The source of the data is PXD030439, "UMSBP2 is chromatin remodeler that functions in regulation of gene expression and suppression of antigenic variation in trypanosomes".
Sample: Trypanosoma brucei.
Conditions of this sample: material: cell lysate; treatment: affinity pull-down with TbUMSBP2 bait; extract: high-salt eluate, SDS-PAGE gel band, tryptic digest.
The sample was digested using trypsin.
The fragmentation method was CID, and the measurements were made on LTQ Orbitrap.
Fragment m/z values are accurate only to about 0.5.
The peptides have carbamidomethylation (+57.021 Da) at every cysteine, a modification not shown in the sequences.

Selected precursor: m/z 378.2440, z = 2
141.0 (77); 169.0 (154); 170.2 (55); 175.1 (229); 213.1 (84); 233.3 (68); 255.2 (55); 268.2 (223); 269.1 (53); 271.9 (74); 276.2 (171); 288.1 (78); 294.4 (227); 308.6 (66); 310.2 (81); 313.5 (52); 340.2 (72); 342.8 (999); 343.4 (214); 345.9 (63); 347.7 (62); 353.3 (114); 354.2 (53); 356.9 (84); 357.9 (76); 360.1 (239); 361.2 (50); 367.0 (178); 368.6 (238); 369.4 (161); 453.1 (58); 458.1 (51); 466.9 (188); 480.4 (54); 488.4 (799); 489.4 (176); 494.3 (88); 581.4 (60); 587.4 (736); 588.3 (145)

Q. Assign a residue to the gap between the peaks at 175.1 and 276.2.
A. The interval measures 101.1 and matches threonine (T), residue mass 101.0.

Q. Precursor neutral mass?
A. The value is 754.473 Da, the product of (m/z − 1.00728) and 2.

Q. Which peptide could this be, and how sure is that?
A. APVLVTR (prob. 98%)

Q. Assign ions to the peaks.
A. 175.1 y1 | 276.2 y2 | 488.4 y4 | 587.4 y5 | 294.4 y5 2+ | 342.8 y6 2+ | 169.0 b2 | 268.2 b3 | 480.4 b5 | 581.4 b6 | 141.0 a2 | 353.3 a4 | 369.4 p-H2O 2+ | 489.4 y4 M+1 | 588.3 y5 M+1